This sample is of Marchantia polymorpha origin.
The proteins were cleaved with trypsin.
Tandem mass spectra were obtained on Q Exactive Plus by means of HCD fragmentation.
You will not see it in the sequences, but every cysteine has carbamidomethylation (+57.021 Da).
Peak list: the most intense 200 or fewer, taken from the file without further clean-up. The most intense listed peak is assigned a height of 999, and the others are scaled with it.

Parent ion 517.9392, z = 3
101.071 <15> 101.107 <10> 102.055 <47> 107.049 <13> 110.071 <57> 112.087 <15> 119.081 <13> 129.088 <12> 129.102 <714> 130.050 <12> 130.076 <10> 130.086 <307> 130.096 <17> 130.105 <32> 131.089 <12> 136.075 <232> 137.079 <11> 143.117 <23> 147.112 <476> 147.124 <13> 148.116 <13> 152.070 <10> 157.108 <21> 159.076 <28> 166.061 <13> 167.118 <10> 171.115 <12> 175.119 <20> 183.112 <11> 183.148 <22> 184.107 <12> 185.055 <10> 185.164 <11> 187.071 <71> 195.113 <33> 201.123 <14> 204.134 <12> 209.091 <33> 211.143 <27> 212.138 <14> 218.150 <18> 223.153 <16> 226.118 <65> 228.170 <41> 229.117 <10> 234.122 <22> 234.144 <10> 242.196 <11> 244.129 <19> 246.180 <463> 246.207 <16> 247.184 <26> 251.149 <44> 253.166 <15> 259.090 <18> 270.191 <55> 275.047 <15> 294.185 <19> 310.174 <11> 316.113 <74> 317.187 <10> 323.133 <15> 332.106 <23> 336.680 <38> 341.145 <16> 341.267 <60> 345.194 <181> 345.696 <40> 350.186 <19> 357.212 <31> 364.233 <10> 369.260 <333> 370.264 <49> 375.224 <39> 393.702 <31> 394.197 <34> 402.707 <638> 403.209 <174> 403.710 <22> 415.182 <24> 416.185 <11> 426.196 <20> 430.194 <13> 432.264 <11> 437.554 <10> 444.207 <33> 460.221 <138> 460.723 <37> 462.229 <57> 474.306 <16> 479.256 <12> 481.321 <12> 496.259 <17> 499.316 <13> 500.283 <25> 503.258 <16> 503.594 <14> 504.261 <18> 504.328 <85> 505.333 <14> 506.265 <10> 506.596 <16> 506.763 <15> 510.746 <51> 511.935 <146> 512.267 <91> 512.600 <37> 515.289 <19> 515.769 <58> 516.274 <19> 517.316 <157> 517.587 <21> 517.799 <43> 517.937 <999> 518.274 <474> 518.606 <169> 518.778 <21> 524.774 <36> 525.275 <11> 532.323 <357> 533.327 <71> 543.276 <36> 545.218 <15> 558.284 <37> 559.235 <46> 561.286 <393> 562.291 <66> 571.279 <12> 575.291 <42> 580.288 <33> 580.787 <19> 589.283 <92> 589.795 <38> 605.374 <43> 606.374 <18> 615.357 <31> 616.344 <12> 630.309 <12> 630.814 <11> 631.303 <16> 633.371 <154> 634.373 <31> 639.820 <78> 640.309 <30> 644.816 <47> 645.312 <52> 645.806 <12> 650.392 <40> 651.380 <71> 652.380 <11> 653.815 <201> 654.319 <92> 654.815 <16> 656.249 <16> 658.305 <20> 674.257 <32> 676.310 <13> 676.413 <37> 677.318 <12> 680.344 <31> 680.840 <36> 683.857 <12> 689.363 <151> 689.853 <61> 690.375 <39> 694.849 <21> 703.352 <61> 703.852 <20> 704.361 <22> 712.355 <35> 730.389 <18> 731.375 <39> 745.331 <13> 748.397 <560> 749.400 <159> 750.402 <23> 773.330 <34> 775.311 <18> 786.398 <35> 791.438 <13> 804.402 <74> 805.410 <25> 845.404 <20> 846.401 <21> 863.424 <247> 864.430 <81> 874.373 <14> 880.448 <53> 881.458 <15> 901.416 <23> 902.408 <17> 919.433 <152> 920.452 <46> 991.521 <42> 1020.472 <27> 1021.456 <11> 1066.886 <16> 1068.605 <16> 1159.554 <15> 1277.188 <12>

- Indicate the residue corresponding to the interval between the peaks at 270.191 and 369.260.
  That is a gap of 99.069, so it matches valine (V) (residue mass 99.068).

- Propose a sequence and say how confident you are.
  1. RLVYTN(deam)DKGEEVK (99%)

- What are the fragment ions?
  147.112 (y1 +K); 246.180 (y2 +V); 375.224 (y3 +E); 504.261 (y4 +E); 561.286 (y5 +G); 345.194 (y6(2+) +K); 804.402 (y7 +D); 402.707 (y7(2+)); 919.433 (y8 +N(deam)); 460.221 (y8(2+)); 510.746 (y9(2+) +T); 270.191 (b2 +RL); 369.260 (b3 +V); 532.323 (b4 +Y); 633.371 (b5 +T); 317.187 (b5(2+)); 748.397 (b6 +N(deam)); 863.424 (b7 +D); 991.521 (b8 +K); 496.259 (b8(2+)); 524.774 (b9(2+) +G); 653.815 (b11(2+) +EE); 703.352 (b12(2+) +V); 129.102 (y1-18); 130.086 (y1-17); 228.170 (y2-18); 357.212 (y3-18); 543.276 (y5-18); 336.680 (y6-17(2+)); 786.398 (y7-18); 393.702 (y7-18(2+)); 394.197 (y7-17(2+)); 901.416 (y8-18); 902.408 (y8-17); 253.166 (b2-17); 615.357 (b5-18); 616.344 (b5-17); 730.389 (b6-18); 731.375 (b6-17); 846.401 (b7-17); 515.769 (b9-18(2+)); 580.288 (b10-18(2+)); 644.816 (b11-18(2+)); 242.196 (a2); 341.267 (a3); 504.328 (a4); 605.374 (a5); 511.935 (prec-18(3+)); 517.937 (prec(3+)); 159.076 (GE-28 internal); 187.071 (GE internal); 201.123 (EV-28 internal); 229.117 (EV internal); 244.129 (DK internal); 259.090 (EE internal); 316.113 (GEE internal); 332.106 (TN(deam)D internal); 415.182 (GEEV internal); 430.194 (DKGE internal); 444.207 (KGEE internal); 101.107 (imm(K)); 102.055 (imm(E)); 112.087 (imm(R-17)); 136.075 (imm(Y)); 131.089 (y1-17 isotope); 137.079 (imm(Y) isotope); 148.116 (y1 isotope); 247.184 (y2 isotope); 345.696 (y6(2+) isotope); 370.264 (b3 isotope); 403.209 (y7(2+) isotope); 403.710 (y7(2+) 2nd isotope); 416.185 (GEEV internal isotope); 460.723 (y8(2+) isotope); 505.333 (a4 isotope); 512.267 (prec-18(3+) isotope); 512.600 (prec-18(3+) 2nd isotope); 516.274 (b9-18(2+) isotope); 518.274 (prec(3+) isotope); 518.606 (prec(3+) 2nd isotope); 525.275 (b9(2+) isotope); 533.327 (b4 isotope); 562.291 (y5 isotope); 580.787 (b10-18(2+) isotope); 606.374 (a5 isotope); 634.373 (b5 isotope); 654.319 (b11(2+) isotope); 654.815 (b11(2+) 2nd isotope); 703.852 (b12(2+) isotope); 749.400 (b6 isotope); 750.402 (b6 2nd isotope); 805.410 (y7 isotope); 864.430 (b7 isotope)

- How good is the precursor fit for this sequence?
  The theoretical value, m/z 517.9386, yields a relative error of +1.1 ppm.

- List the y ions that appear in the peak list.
  y1, y2, y3, y4, y5, y6, y7, y8 and y9.